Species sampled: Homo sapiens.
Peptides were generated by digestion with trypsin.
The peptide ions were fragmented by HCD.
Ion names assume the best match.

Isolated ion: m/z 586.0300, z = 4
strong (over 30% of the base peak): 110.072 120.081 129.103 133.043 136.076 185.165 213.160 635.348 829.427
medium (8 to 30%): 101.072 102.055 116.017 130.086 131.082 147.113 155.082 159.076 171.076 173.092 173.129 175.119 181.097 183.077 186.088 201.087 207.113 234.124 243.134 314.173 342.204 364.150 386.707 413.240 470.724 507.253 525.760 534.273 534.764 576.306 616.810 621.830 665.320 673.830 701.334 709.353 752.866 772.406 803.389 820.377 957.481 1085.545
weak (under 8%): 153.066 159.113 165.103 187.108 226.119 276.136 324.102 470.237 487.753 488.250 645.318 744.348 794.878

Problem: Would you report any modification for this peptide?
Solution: Reportable modification: yes; carbamidomethylation on C6.

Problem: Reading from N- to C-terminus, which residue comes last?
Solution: K = lysine.

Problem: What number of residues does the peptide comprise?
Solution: Peptide length = 21 residues.

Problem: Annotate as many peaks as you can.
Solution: 147.113 y1, 635.348 y6, 772.406 y7, 386.707 y7^2, 829.427 y8, 957.481 y9, 1085.545 y10, 616.810 y11^2, 673.830 y12^2, 709.353 y13^2, 752.866 y14^2, 803.389 y15^2, 213.160 b2, 342.204 b3, 413.240 b4, 576.306 b5, 129.103 y1-H2O, 130.086 y1-NH3, 470.237 y9-H2O^2, 534.273 y10-H2O^2, 534.764 y10-NH3^2, 665.320 y12-NH3^2, 744.348 y14-NH3^2, 794.878 y15-NH3^2, 185.165 a2, 131.082 internal-SA-CO, 159.076 internal-SA, 173.092 internal-EA-CO, 183.077 internal-EA-H2O, 186.088 internal-AN, 201.087 internal-EA, 243.134 internal-IE, 276.136 internal-FQ, 314.173 internal-IEA, 324.102 internal-YC(+57.02), 364.150 internal-EAY, 101.072 Imm-Q, 102.055 Imm-E, 110.072 Imm-H, 120.081 Imm-F, 133.043 Imm-C(cam), 136.076 Imm-Y

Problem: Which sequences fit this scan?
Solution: VIEAYC(+57.02)TSANFQQGHGSSTRK
Reliability: 0.99
Other possibilities: none

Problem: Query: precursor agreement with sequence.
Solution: The m/z should be 586.0302 in theory, so the error is -0.3 ppm.